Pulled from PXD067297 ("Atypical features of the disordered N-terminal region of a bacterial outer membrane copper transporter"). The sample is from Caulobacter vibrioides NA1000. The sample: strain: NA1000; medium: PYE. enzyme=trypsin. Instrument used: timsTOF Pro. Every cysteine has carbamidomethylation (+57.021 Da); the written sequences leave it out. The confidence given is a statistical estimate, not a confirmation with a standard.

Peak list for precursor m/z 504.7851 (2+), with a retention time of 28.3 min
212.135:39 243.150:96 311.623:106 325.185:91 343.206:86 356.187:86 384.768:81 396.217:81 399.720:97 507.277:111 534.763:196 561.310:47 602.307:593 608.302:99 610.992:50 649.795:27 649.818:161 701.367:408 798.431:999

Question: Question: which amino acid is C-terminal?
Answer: Arginine, i.e. R.

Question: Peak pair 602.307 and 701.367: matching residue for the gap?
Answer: With a residue mass of 99.068, valine (V) matches the gap of 99.060.

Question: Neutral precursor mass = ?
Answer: Neutral mass = 2 × (m/z − 1.00728) = 1007.556 Da.

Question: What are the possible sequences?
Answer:
* PLPVQMAPR - 99%

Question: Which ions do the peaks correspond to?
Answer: int(PVQ) at 325.19 | y3 at 343.21 | y7++ at 399.72 | y5 at 602.31 | y6 at 701.37 | y7 at 798.43

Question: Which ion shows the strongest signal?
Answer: m/z: 798.431 | Ion: y7 | Description: the last 7 residues (PVQMAPR), charge 1+

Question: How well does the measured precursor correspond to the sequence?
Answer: The error is -2.9 ppm relative to the theoretical m/z of 504.7866.

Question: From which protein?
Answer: UDP-glucose 4-epimerase (CCNA_02466, A0A0H3CAI7), residues 273 to 281.